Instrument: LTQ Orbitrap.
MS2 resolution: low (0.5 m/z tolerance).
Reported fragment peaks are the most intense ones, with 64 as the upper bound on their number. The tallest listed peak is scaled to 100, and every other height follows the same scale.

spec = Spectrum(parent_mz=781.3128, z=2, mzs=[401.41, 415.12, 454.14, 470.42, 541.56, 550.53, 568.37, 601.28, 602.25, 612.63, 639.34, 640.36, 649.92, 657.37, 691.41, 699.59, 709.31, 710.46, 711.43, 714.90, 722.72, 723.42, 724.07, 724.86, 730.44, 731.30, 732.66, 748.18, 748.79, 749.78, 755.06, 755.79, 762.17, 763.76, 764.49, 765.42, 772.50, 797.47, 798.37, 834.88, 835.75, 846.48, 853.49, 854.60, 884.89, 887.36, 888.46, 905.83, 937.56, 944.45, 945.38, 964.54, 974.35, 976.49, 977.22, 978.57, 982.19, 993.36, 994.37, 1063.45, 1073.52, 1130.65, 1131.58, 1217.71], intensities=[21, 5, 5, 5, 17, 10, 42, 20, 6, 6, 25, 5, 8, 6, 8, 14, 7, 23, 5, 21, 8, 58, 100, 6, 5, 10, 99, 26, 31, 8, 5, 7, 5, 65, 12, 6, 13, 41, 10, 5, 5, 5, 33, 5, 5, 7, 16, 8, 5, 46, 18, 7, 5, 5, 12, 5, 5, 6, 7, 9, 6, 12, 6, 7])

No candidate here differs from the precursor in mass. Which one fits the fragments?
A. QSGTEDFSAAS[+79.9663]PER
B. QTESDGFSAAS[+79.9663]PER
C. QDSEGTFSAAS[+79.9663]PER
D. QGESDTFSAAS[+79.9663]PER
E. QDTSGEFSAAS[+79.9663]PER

Answer: E (QDTSGEFSAAS[+79.9663]PER). b and y ions with a match: 8 for A, 9 for B, 8 for C, 8 for D and 11 for E.

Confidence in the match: confident, 99%
Fragment assignments: 401.41 (y3), 470.42 (y4-H3PO4), 568.37 (y4), 601.28 (b6-NH3), 602.25 (b6-NH3 13C), 639.34 (y5), 640.36 (y5 13C), 699.59 (y7-H3PO4), 710.46 (y6), 711.43 (y6 13C), 732.66 (parent-H3PO4^2), 765.42 (b7), 772.50 (parent-H2O^2), 797.47 (y7), 798.37 (y7 13C), 846.48 (y8-H3PO4), 944.45 (y8), 945.38 (y8 13C), 976.49 (b10-H2O), 1063.45 (b11-H3PO4), 1073.52 (y9), 1130.65 (y10), 1131.58 (y10 13C), 1217.71 (y11)